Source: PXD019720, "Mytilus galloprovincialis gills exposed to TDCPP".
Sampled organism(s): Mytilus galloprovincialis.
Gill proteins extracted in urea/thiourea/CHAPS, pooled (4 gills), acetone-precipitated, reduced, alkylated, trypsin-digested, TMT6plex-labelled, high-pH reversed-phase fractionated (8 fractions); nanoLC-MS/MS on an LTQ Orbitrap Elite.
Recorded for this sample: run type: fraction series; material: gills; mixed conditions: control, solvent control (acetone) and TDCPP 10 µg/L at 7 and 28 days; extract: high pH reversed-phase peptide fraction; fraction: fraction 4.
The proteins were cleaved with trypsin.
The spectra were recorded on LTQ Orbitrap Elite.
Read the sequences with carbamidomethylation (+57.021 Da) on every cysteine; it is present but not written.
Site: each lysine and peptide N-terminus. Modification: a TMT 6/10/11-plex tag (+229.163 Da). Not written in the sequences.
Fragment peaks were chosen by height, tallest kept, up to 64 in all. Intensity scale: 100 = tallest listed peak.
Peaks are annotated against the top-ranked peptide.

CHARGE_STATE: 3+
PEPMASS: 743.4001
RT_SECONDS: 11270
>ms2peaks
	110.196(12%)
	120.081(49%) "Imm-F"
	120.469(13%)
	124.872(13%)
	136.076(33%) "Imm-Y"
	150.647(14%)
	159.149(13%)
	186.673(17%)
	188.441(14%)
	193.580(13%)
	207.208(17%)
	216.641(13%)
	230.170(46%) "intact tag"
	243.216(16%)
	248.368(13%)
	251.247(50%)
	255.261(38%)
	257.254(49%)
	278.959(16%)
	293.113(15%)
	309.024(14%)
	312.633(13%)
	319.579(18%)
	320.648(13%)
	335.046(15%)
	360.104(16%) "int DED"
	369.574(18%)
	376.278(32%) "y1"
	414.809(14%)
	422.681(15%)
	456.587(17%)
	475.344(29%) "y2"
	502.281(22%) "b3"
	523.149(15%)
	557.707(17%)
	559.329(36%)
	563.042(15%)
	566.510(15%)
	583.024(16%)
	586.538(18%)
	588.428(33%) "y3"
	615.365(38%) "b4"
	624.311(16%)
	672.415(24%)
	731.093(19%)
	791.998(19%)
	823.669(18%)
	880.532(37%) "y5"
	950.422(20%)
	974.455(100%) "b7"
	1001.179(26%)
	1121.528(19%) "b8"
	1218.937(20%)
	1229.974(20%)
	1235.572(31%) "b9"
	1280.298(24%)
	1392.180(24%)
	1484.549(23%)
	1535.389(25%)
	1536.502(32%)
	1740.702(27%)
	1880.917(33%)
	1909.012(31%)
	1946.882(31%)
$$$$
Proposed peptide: SGQLDEDFNLYEIVK, confident
PTMs: only the fixed ones | Chemical formula: C95[13C]8H160N20[15N]2O32 | Monoisotopic mass: 2227.1778 Da | Precursor error: +0.3 ppm | Explained intensity: 32% | Species: Mytilus galloprovincialis | Neutral mass: 2227.178 Da